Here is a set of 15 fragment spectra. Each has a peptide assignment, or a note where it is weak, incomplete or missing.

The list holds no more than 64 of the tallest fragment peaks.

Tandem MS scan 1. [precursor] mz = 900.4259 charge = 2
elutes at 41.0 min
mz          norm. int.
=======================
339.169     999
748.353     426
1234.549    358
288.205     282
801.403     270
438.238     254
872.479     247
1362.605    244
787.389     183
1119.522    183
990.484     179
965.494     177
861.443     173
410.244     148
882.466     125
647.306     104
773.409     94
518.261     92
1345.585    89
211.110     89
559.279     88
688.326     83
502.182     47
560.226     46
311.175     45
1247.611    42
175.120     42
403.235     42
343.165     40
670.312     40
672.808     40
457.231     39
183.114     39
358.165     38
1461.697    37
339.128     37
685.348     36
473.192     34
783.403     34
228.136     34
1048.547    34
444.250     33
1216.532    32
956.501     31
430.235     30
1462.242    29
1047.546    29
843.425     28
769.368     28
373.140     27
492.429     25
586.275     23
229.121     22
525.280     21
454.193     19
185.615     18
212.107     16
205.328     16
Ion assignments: y(1) +R at 175.120; y(2) +L at 288.205; y(3) +D at 403.235; y(4) +D at 518.261; y(5) +E at 647.306; y(6) +T at 748.353; y(7) +I at 861.443; y(8) +E at 990.484; y(9) +E at 1119.522; y(10) +D at 1234.549; y(11) +Q at 1362.605; b(2) +[Gln->pyro-Glu]-QV at 211.110; b(3) +Q at 339.169; b(4) +V at 438.238; y(7)-H2O at 843.425; y(10)-H2O at 1216.532; y(11)-NH3 at 1345.585; y(11)-H2O²⁺ at 672.808; a(2) at 183.114; a(3) at 311.175; a(4) at 410.244; internal VQ at 228.136; internal DL at 229.121; internal VQD at 343.165; internal QDE at 373.140; internal EDDL at 473.192; internal QDEE at 502.182
Plausible peptides: {"[Gln->pyro-Glu]-QVQVQDEEITEDDLR": "99%"}
Modifications: cyclisation to pyroglutamate on the N-terminus; Chemical formula: C74H118N20O32; Share of listed intensity explained: 67%; Backbone bonds with an ion: 13 of 14; Protein's organism: Homo sapiens; Neutral mass: 1798.837 Da

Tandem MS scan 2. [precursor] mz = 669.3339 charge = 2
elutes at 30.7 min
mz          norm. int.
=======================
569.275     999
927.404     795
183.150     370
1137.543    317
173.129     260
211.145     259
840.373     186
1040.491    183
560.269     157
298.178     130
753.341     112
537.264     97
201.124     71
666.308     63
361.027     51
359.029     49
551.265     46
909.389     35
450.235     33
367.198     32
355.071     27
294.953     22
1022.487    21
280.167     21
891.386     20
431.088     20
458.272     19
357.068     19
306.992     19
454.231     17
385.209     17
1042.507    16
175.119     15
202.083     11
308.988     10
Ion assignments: y(1) +R at 175.119; y(4) +SST at 450.235; y(5) +S at 537.264; y(6) +E at 666.308; y(7) +S at 753.341; y(8) +S at 840.373; y(9) +S at 927.404; y(10) +L at 1040.491; y(11) +P at 1137.543; y(11)²⁺ at 569.275; b(2) +SI at 201.124; b(3) +P at 298.178; y(9)-H2O at 909.389; y(10)-H2O at 1022.487; y(11)-H2O²⁺ at 560.269; b(3)-H2O at 280.167; a(2) at 173.129; internal IP-CO at 183.150; internal IP at 211.145; internal PLSS at 385.209
Plausible peptides: {"SIPLSSSESSSTR": "99%"}
Modifications: none; Chemical formula: C53H92N16O24; Share of listed intensity explained: 92%; Backbone bonds with an ion: 9 of 12; Protein's organism: Homo sapiens; Neutral mass: 1336.653 Da

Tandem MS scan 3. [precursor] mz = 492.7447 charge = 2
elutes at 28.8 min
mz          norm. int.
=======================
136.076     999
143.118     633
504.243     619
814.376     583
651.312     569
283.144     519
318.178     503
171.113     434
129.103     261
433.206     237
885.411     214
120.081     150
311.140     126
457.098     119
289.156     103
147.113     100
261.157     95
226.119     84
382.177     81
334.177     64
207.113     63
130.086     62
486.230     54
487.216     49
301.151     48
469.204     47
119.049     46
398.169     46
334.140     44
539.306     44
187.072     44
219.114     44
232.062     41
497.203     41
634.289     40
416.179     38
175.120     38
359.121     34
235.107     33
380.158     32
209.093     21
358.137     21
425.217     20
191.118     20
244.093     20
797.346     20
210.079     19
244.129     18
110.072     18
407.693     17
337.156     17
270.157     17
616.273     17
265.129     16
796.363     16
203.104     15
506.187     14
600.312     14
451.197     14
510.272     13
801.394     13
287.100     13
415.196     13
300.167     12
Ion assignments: y(1) +K at 147.113; y(2) +N at 261.157; y(3) +G at 318.178; y(4) +D at 433.206; y(5) +A at 504.243; y(6) +F at 651.312; y(7) +Y at 814.376; y(7)²⁺ at 407.693; y(8) +A at 885.411; b(2) +VA at 171.113; b(3) +Y at 334.177; y(1)-H2O at 129.103; y(1)-NH3 at 130.086; y(2)-NH3 at 244.129; y(3)-H2O at 300.167; y(3)-NH3 at 301.151; y(4)-H2O at 415.196; y(4)-NH3 at 416.179; y(5)-H2O at 486.230; y(5)-NH3 at 487.216; y(6)-NH3 at 634.289; y(7)-H2O at 796.363; y(7)-NH3 at 797.346; a(2) at 143.118; internal AD at 187.072; internal FA-CO at 191.118; internal AY-CO at 207.113; internal FA at 219.114; internal AY at 235.107; internal ADG at 244.093; internal YF-CO at 283.144; internal DGN at 287.100; internal YF at 311.140; internal FAD at 334.140; internal ADGN at 358.137; internal AYF at 382.177; internal YFAD at 497.203; imm F at 120.081; imm Y at 136.076
Plausible peptides: {"VAYFADGNK": "99%"}
Modifications: none; Chemical formula: C45H65N11O14; Share of listed intensity explained: 89%; Backbone bonds with an ion: 8 of 8; Protein's organism: Homo sapiens; Neutral mass: 983.475 Da

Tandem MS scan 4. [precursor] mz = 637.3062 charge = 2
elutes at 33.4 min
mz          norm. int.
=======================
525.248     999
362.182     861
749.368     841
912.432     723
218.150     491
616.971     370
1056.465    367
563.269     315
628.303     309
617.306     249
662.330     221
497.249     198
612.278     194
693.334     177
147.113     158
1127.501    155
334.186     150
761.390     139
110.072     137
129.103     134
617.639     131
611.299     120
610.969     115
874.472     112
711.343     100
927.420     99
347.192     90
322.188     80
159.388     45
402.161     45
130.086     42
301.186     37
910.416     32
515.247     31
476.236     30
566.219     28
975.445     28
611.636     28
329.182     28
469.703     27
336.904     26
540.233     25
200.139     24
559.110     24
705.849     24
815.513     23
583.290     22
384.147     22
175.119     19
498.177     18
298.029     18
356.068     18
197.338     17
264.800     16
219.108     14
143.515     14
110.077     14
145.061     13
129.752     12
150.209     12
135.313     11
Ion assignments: y(1) +K at 147.113; y(2) +A at 218.150; y(3) +E at 347.192; y(4) +E at 476.236; y(5) +S at 563.269; y(6) +V at 662.330; y(7) +S at 749.368; y(8) +Y at 912.432; b(3) +[Gln->pyro-Glu]-QLH at 362.182; b(4) +Y at 525.248; b(5) +S at 612.278; b(6) +V at 711.343; b(8) +SE at 927.420; b(9) +E at 1056.465; b(10) +A at 1127.501; y(1)-H2O at 129.103; y(1)-NH3 at 130.086; y(2)-H2O at 200.139; y(3)-H2O at 329.182; b(6)-H2O at 693.334; a(3) at 334.186; a(4) at 497.249; p-H2O²⁺ at 628.303; imm H at 110.072
Plausible peptides: {"[Gln->pyro-Glu]-QLHYSVSEEAK": "99%"}
Modifications: cyclisation to pyroglutamate on the N-terminus; Chemical formula: C56H84N14O20; Share of listed intensity explained: 78%; Backbone bonds with an ion: 8 of 10; Neutral mass: 1272.598 Da

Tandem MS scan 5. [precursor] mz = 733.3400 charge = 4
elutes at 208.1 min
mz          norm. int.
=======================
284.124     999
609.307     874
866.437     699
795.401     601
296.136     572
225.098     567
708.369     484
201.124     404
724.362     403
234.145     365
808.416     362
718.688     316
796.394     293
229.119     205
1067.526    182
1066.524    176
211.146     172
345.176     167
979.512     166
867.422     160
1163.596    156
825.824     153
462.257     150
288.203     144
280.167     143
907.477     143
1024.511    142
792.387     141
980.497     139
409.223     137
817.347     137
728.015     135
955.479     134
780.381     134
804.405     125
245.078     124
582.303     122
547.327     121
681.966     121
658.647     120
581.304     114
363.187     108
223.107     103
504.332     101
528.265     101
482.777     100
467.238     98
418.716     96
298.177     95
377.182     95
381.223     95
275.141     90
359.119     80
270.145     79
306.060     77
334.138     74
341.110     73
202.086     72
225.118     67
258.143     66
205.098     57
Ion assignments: y(2) +SK at 234.145; y(3) +E at 363.187; y(4) +V at 462.257; y(6) +DF at 724.362; y(7) +A at 795.401; y(8) +A at 866.437; y(9) +L at 979.512; y(10) +S at 1066.524; y(11) +P at 1163.596; y(11)²⁺ at 582.303; y(3)-H2O at 345.176; internal LPS-H2O at 280.167; internal PAD at 284.124; internal LPS at 298.177; internal ADF at 334.138; internal END-H2O at 341.110; internal END at 359.119; y(10) isotope at 1067.526
Plausible peptides: {"[Carbamyl]-HC[Carbamidomethyl]IAEVENDEMPADLPSLAADFVESK": "90%"}
Modifications: carbamylation on the N-terminus and carbamidomethylation on C2; Chemical formula: C124H192N32O46S2; Share of listed intensity explained: 37%; Backbone bonds with an ion: 9 of 25; Protein's organism: Homo sapiens; Neutral mass: 2929.331 Da

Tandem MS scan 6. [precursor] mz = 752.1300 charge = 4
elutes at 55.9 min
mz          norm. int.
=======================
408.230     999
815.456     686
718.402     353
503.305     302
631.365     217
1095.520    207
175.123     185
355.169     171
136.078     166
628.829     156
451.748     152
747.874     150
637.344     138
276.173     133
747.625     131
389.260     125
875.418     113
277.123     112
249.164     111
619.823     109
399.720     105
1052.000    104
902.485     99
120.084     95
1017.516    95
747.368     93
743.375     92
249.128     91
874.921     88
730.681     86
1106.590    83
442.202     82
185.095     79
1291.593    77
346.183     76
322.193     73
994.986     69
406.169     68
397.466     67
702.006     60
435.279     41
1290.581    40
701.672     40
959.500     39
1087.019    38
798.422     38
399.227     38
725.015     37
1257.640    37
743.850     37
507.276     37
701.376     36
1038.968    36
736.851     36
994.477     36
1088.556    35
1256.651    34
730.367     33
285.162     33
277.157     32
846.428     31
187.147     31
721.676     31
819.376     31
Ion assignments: y(1) +R at 175.123; y(2) +T at 276.173; y(3) +L at 389.260; y(4) +N at 503.305; y(5) +Q at 631.365; y(6) +S at 718.402; y(7) +P at 815.456; y(7)²⁺ at 408.230; y(8) +S at 902.485; y(8)²⁺ at 451.748; y(9) +D at 1017.516; y(10) +A at 1088.556; y(12) +PA at 1256.651; y(12)²⁺ at 628.829; b(17)²⁺ at 959.500; y(6)-NH3 at 701.376; y(7)-NH3 at 798.422; y(7)-H2O²⁺ at 399.227; y(7)-NH3²⁺ at 399.720; y(12)-H2O²⁺ at 619.823; imm Y at 136.078
Plausible peptides: {"DSARPM[Oxidation]LEGVKYLC[Carbamidomethyl]IPAADSPSQNLTR": "60%"}
Neutral mass: 3004.491 Da

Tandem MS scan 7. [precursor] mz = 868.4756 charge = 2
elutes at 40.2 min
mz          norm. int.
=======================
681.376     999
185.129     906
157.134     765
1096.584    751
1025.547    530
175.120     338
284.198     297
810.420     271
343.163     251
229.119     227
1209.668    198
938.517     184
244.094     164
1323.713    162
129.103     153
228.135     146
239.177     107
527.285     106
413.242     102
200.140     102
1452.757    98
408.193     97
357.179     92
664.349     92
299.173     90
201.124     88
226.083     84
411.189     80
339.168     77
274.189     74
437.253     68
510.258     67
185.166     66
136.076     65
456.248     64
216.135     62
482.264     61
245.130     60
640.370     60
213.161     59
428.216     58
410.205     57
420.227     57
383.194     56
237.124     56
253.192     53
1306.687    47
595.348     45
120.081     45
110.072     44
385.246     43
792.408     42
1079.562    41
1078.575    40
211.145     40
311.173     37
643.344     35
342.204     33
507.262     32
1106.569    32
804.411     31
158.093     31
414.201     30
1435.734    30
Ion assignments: y(1) +R at 175.120; y(2) +V at 274.189; y(3) +Y at 437.253; y(5) +PF at 681.376; y(6) +E at 810.420; y(7) +K at 938.517; y(8) +S at 1025.547; y(9) +A at 1096.584; y(10) +L at 1209.668; y(11) +N at 1323.713; y(12) +E at 1452.757; b(2) +AL at 185.129; b(3) +V at 284.198; b(4) +E at 413.242; b(5) +N at 527.285; b(6) +L at 640.370; y(1)-NH3 at 158.093; y(3)-NH3 at 420.227; y(5)-NH3 at 664.349; y(6)-H2O at 792.408; y(9)-H2O at 1078.575; y(9)-NH3 at 1079.562; y(11)-NH3 at 1306.687; y(12)-NH3 at 1435.734; b(5)-NH3 at 510.258; a(2) at 157.134; a(4) at 385.246; internal LV-CO at 185.166; internal NL-CO at 200.140; internal VE-CO at 201.124; internal LV at 213.161; internal SK at 216.135; internal EN-H2O at 226.083; internal NL at 228.135; internal VE at 229.119; internal EN at 244.094; internal PF at 245.130; internal NLA at 299.173; internal ENL-H2O at 339.168; internal LVE at 342.204; internal VEN at 343.163; internal ENL at 357.179; internal PFY at 408.193; internal ENLA at 428.216; internal LVEN at 456.248; internal PFYV at 507.262; imm F at 120.081; imm Y at 136.076
Plausible peptides: {"ALVENLASKEPFYVR": "99%"}
Modifications: none; Chemical formula: C80H126N20O23; Share of listed intensity explained: 90%; Backbone bonds with an ion: 12 of 14; Protein's organism: Homo sapiens; Neutral mass: 1734.937 Da

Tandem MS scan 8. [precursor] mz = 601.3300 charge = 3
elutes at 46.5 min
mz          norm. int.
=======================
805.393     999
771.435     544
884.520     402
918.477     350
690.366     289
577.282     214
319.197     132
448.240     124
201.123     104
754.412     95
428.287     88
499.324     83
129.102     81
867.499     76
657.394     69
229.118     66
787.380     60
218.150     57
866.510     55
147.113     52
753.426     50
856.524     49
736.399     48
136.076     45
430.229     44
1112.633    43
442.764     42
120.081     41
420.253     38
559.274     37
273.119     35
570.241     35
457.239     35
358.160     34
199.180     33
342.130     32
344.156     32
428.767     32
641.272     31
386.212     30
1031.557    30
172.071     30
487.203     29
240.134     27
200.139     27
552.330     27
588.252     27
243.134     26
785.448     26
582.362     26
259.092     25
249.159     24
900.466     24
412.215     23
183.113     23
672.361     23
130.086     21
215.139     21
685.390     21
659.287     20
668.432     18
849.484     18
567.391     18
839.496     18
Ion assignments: y(1) +K at 147.113; y(2) +A at 218.150; y(3) +T at 319.197; y(4) +E at 448.240; y(5) +E at 577.282; y(6) +L at 690.366; y(7) +D at 805.393; y(8) +L at 918.477; y(9) +L at 1031.557; b(4) at 428.287; b(5) +A at 499.324; b(7) +TG at 657.394; b(8) +N at 771.435; b(9) +L at 884.520; b(9)²⁺ at 442.764; b(11) +LD at 1112.633; y(1)-H2O at 129.102; y(1)-NH3 at 130.086; y(2)-H2O at 200.139; y(2)-NH3 at 201.123; y(4)-H2O at 430.229; y(5)-H2O at 559.274; y(6)-H2O at 672.361; y(7)-H2O at 787.380; y(8)-H2O at 900.466; b(6)-H2O at 582.362; b(8)-H2O at 753.426; b(8)-NH3 at 754.412; b(9)-H2O at 866.510; b(9)-NH3 at 867.499; a(9) at 856.524; internal GN at 172.071; internal LE-CO at 215.139; internal LD at 229.118; internal LE at 243.134; internal EE at 259.092; internal TGN at 273.119; internal ATGN at 344.156; internal DLE at 358.160; internal DLEE at 487.203
Plausible peptides: {"KSLVATGNLLDLEETAK": "90%"}
Modifications: none; Chemical formula: C78H136N20O28; Share of listed intensity explained: 87%; Backbone bonds with an ion: 12 of 16; Protein's organism: Homo sapiens; Neutral mass: 1800.968 Da

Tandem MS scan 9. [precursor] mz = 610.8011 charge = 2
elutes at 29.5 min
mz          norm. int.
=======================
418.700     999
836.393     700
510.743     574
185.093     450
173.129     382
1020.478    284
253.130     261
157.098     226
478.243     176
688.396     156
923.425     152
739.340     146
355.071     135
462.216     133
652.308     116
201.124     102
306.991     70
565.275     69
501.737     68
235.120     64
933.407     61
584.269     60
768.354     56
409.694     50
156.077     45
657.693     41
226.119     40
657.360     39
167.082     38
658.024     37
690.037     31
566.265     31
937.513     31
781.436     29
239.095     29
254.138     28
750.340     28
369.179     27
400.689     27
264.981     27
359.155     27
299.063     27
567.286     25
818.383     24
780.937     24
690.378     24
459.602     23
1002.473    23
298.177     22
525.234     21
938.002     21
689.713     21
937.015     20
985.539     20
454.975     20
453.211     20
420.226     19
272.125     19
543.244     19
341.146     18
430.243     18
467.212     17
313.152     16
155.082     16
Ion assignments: y(1) +H at 156.077; y(2) +P at 253.130; y(4) +PQ at 478.243; y(5) +S at 565.275; y(6) +S at 652.308; y(7) +S at 739.340; y(8) +P at 836.393; y(8)²⁺ at 418.700; y(9) +S at 923.425; y(9)²⁺ at 462.216; y(10) +P at 1020.478; y(10)²⁺ at 510.743; y(11)²⁺ +L at 567.286; b(2) +SL at 201.124; b(3) +P at 298.177; y(2)-H2O at 235.120; y(8)-H2O at 818.383; y(8)-H2O²⁺ at 409.694; y(9)-H2O²⁺ at 453.211; y(10)-H2O at 1002.473; y(10)-H2O²⁺ at 501.737; a(2) at 173.129; internal PS-CO at 157.098; internal PS-H2O at 167.082; internal PS at 185.093; internal PQ at 226.119; internal SPS at 272.125; internal SPQ at 313.152; internal SPSS at 359.155; internal PSPS at 369.179; internal PSPSSS at 543.244; internal PSSSPQ at 584.269
Plausible peptides: {"SLPSPSSSPQPH": "99%"}
Modifications: none; Chemical formula: C52H81N15O19; Share of listed intensity explained: 82%; Backbone bonds with an ion: 10 of 11; Protein's organism: Homo sapiens; Neutral mass: 1219.588 Da

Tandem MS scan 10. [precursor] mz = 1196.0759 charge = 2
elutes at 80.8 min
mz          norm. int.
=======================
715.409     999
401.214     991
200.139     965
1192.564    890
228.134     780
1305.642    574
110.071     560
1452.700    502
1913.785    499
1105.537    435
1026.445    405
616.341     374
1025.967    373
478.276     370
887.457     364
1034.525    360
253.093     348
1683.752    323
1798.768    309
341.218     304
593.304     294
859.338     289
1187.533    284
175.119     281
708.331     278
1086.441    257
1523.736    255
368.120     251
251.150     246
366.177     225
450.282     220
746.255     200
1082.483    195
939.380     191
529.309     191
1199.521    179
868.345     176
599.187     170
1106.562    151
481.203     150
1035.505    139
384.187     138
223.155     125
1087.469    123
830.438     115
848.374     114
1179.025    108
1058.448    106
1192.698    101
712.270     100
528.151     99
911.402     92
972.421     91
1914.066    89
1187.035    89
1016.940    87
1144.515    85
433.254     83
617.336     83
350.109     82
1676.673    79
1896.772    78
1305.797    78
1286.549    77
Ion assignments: y(1) +R at 175.119; y(3) +PE at 401.214; y(4) +K at 529.309; y(5) +S at 616.341; y(6) +V at 715.409; y(7) +D at 830.438; y(8) +G at 887.457; y(9) +F at 1034.525; y(18)²⁺ at 1025.967; b(2) +NI at 228.134; b(3) +L at 341.218; b(4) +H at 478.276; b(5) +D at 593.304; b(6) +D at 708.331; y(3)-NH3 at 384.187; a(2) at 200.139; a(4) at 450.282; internal LH-CO at 223.155; internal LH at 251.150; internal HD at 253.093; internal LHD at 366.177; internal HDD at 368.120; internal LHDD at 481.203; internal HDDC[Carbamidomethyl] at 528.151; imm H at 110.071
Plausible peptides: {"NILHDDC[Carbamidomethyl]AFLSAFGDVSKPER": "99%"}
Modifications: carbamidomethylation on C7; Chemical formula: C104H159N29O34S; Share of listed intensity explained: 54%; Backbone bonds with an ion: 13 of 20; Protein's organism: Homo sapiens; Neutral mass: 2390.137 Da

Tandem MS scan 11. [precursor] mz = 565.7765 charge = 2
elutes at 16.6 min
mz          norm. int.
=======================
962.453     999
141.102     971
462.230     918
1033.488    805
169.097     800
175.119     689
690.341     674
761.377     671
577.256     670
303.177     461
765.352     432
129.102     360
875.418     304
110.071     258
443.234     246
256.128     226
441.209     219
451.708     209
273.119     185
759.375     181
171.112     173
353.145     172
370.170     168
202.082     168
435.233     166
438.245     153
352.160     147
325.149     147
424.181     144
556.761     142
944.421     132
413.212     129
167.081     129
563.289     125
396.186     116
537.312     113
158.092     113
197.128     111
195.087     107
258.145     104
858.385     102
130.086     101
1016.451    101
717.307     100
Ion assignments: y(1) +R at 175.119; y(4) +GTE at 462.230; y(5) +D at 577.256; y(6) +I at 690.341; y(7) +A at 761.377; y(8) +N at 875.418; y(9) +S at 962.453; y(10) +A at 1033.488; b(2) +PA at 169.097; b(3) +S at 256.128; b(4) +N at 370.170; b(5) +A at 441.209; y(1)-NH3 at 158.092; b(4)-H2O at 352.160; b(4)-NH3 at 353.145; b(5)-NH3 at 424.181; a(2) at 141.102; a(5) at 413.212; internal SN at 202.082; internal ASN at 273.119
Plausible peptides: {"PASNAIDGTER": "99%"}
Modifications: none; Chemical formula: C45H75N15O19; Share of listed intensity explained: 68%; Backbone bonds with an ion: 8 of 10; Protein's organism: Homo sapiens; Neutral mass: 1129.538 Da

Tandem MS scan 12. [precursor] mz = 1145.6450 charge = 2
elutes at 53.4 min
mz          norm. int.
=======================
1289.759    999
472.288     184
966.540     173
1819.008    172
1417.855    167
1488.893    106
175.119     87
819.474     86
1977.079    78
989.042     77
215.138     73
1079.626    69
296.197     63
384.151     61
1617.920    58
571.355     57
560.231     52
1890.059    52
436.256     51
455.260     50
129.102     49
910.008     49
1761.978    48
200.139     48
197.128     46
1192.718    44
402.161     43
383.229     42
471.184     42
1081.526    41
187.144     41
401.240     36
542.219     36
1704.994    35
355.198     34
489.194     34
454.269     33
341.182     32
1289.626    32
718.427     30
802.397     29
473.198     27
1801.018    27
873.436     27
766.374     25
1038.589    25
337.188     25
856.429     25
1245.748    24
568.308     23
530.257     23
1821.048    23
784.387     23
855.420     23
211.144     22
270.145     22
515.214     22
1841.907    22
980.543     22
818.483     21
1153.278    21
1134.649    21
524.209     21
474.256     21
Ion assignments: y(1) +R at 175.119; y(4) +PTV at 472.288; y(5) +V at 571.355; y(6) +F at 718.427; y(7) +T at 819.474; y(8) +F at 966.540; y(9) +I at 1079.626; y(10) +L at 1192.718; y(11) +P at 1289.759; y(12) +K at 1417.855; y(13) +A at 1488.893; y(14) +E at 1617.920; y(15) +S at 1704.994; y(16) +G at 1761.978; y(18) +AG at 1890.059; y(19) +S at 1977.079; y(19)²⁺ at 989.042; y(20)²⁺ +V at 1038.589; b(2) +LT at 215.138; b(4) +VS at 401.240; b(9) at 802.397; b(10) +A at 873.436; b(18) at 1819.008; b(18)²⁺ at 910.008; y(4)-NH3 at 455.260; y(19)-NH3²⁺ at 980.543; b(2)-H2O at 197.128; b(3)-H2O at 296.197; b(4)-H2O at 383.229; b(5)-H2O at 454.269; b(7)-H2O at 568.308; b(9)-H2O at 784.387; b(10)-H2O at 855.420; b(18)-H2O at 1801.018; a(2) at 187.144; internal AK at 200.139; internal PL at 211.144; b(10)-H2O isotope at 856.429
Plausible peptides: {"LTVSAGGSEAKPLIFTFVPTVR": "99%"}
Modifications: none; Chemical formula: C106H172N26O30; Share of listed intensity explained: 80%; Backbone bonds with an ion: 17 of 21; Neutral mass: 2289.275 Da

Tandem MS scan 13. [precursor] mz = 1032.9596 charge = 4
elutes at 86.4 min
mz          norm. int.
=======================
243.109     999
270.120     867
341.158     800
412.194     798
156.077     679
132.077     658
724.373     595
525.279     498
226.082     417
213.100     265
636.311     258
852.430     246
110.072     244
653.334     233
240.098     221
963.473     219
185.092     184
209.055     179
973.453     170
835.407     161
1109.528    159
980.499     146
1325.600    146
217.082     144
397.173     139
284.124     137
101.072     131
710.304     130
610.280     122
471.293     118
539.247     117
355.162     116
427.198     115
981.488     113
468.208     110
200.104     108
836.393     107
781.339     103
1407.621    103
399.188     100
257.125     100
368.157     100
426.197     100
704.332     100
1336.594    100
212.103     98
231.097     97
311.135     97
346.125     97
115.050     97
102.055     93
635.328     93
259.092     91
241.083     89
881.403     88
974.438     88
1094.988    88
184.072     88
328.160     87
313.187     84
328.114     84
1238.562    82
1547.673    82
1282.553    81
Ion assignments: y(1) +H at 156.077; y(2) +G at 213.100; y(3) +G at 270.120; y(4) +A at 341.158; y(5) +A at 412.194; y(6) +L at 525.279; y(7) +Q at 653.334; y(8) +A at 724.373; y(9) +Q at 852.430; y(10) +Q at 980.499; y(11) +E at 1109.528; y(12) +E at 1238.562; y(13) +S at 1325.600; b(2) +NQ at 243.109; b(4) +PS at 427.198; b(7) +PDA at 710.304; b(8) +A at 781.339; y(7)-NH3 at 636.311; y(9)-NH3 at 835.407; y(10)-NH3 at 963.473; b(2)-NH3 at 226.082; internal GG at 115.050; internal PS at 185.092; internal QA at 200.104; internal ES at 217.082; internal TE at 231.097; internal EE-H2O at 241.083; internal QQ at 257.125; internal EE at 259.092; internal PDA at 284.124; internal AQL at 313.187; internal EES-H2O at 328.114; internal QQA at 328.160; internal EES at 346.125; internal PDAA at 355.162; internal PSPD at 397.173; internal PSVD at 399.188; internal PDAAA at 426.197; internal PSPDA at 468.208; internal PSPDAA at 539.247; imm Q at 101.072; imm E at 102.055; imm H at 110.072
Plausible peptides: {"NQPSPDAAASQTQTSPAHPSVDPC[Carbamidomethyl]TEESEEQQAQLAAGGH": "90%"}
Modifications: carbamidomethylation on C24; Chemical formula: C167H258N52O69S; Share of listed intensity explained: 78%; Backbone bonds with an ion: 17 of 39; Protein's organism: Homo sapiens; Neutral mass: 4127.809 Da

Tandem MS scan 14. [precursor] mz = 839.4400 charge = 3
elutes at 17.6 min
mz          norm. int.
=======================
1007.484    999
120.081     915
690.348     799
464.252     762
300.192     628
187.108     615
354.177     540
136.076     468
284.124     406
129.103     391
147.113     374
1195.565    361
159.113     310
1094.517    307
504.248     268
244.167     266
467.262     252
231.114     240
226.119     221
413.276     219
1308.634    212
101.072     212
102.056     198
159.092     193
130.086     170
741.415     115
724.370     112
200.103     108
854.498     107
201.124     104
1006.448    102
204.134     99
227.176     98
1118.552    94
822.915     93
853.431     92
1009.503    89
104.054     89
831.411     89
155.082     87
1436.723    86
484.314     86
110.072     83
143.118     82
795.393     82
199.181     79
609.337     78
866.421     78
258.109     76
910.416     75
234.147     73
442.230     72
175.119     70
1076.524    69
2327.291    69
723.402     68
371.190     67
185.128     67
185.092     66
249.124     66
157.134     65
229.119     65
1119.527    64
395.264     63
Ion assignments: y(1) +K at 147.113; y(2) +G at 204.134; y(4) +PY at 464.252; y(6) +PE at 690.348; y(9) +PGY at 1007.484; y(9)²⁺ at 504.248; y(10) +S at 1094.517; y(11) +T at 1195.565; y(13) +QL at 1436.723; y(15)²⁺ +PQ at 831.411; b(2) +SV at 187.108; b(3) +L at 300.192; b(4) +L at 413.276; b(5) +A at 484.314; b(7) +QE at 741.415; b(8) +L at 854.498; y(1)-H2O at 129.103; y(1)-NH3 at 130.086; b(4)-H2O at 395.264; b(7)-H2O at 723.402; a(2) at 159.113; internal PG at 155.082; internal LA-CO at 157.134; internal SP at 185.092; internal LA at 185.128; internal LL-CO at 199.181; internal AQ at 200.103; internal PQ at 226.119; internal LL at 227.176; internal QE at 258.109; internal PQQ at 354.177; internal LAQE at 442.230; internal LPQQ at 467.262; imm Q at 101.072; imm E at 102.056; imm Y at 136.076
Plausible peptides: {"SVLLAQELPQQLTSPGYPEPYGK at M+1": "85%"}
Modifications: none; Chemical formula: C115H179N27O36; Share of listed intensity explained: 70%; Backbone bonds with an ion: 14 of 22; Protein's organism: Homo sapiens; Neutral mass: 2515.298 Da (M+1 peak)

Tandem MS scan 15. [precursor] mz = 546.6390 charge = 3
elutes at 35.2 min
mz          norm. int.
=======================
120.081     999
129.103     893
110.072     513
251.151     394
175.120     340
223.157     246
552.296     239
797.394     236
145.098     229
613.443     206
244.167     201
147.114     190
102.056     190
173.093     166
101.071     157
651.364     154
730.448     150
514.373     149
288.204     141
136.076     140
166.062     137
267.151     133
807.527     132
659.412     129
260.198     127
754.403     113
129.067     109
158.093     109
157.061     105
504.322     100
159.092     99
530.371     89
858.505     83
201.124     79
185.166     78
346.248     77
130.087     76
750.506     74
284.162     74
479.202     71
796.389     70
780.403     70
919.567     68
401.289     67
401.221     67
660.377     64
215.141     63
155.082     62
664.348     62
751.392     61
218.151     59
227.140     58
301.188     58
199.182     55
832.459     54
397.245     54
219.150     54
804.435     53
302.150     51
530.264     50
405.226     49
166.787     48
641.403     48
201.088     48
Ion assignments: y(1) +K at 147.114; y(2) +A at 218.151; y(3) +K at 346.248; y(5) +AL at 530.371; y(6) +E at 659.412; y(7) +A at 730.448; y(8) +Q at 858.505; b(2) +HL at 251.151; b(4) +PG at 405.226; b(5) +F at 552.296; b(6) +V at 651.364; b(7) +E at 780.403; y(1)-H2O at 129.103; y(1)-NH3 at 130.087; y(2)-NH3 at 201.124; y(6)-H2O at 641.403; a(2) at 223.157; internal PGF at 302.150; internal PGFV at 401.221; internal PGFVE at 530.264; imm Q at 101.071; imm E at 102.056; imm H at 110.072; imm F at 120.081
Plausible peptides: {"HLPGFVEQAEALKAK": "99%"}
Modifications: none; Chemical formula: C75H120N20O21; Share of listed intensity explained: 54%; Backbone bonds with an ion: 11 of 14; Protein's organism: Homo sapiens; Neutral mass: 1636.895 Da

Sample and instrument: Derived from Homo sapiens. The data were collected using HCD fragmentation.